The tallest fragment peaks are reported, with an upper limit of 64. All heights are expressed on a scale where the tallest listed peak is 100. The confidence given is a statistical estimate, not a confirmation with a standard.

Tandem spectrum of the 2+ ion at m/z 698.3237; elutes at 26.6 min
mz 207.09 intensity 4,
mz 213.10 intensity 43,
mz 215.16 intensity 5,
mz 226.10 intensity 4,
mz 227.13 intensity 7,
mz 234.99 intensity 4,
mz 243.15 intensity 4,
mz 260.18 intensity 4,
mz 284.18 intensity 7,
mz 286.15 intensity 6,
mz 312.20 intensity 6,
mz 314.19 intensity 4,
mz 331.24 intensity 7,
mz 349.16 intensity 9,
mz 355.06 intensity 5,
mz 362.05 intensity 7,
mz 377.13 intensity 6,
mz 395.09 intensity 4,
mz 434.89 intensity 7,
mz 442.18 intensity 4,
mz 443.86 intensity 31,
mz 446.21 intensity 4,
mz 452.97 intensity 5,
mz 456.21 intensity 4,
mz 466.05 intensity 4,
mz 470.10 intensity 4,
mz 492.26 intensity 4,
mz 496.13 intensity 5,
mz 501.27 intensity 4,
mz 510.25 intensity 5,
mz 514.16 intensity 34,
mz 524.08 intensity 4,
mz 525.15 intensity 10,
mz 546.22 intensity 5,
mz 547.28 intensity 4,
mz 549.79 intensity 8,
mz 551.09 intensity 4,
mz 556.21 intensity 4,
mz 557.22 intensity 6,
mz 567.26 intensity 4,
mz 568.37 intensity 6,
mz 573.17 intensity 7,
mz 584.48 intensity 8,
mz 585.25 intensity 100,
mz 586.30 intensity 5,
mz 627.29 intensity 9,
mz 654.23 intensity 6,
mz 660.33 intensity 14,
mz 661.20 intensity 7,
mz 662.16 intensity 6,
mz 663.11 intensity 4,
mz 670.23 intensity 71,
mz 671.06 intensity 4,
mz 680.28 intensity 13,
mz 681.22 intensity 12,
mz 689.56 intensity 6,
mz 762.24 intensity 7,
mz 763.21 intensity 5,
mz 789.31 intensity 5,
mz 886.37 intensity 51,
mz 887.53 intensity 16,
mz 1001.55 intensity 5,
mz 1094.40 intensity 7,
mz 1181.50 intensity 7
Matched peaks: y2 = 260.18 | y3 = 331.24 | y5 = 573.17 | y6 = 660.33 | y7 = 789.31 | y8 = 886.37 | y8^2 = 443.86 | y9 = 1001.55 | b4 = 395.09 | b5 = 510.25 | y2-NH3 = 243.15 | y3-NH3 = 314.19 | y4-NH3 = 442.18 | y5-NH3 = 556.21 | b4-H2O = 377.13 | y6 isotope = 661.20 | y8 isotope = 887.53
Candidates, best first:
#1 [Gln->pyro-Glu]-QGEPDPESNQALK	high, 99%
Modifications: cyclisation to pyroglutamate on the N-terminus; Theoretical neutral mass: 1394.6314 Da; Bonds covered: 7 of 12; Protein's organism: Bacillus subtilis

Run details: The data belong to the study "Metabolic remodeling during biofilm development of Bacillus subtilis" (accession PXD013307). organism=Bacillus subtilis subsp. subtilis NCIB 3610 = ATCC 6051 = DSM 10. Experimental condition: strain: NCIB 3610; material: pellicle biofilm cells; time: 32 h. Protein cleavage by trypsin. Peptide fragmentation: HCD. Low-resolution MS/MS; allow 0.5 m/z on fragment masses.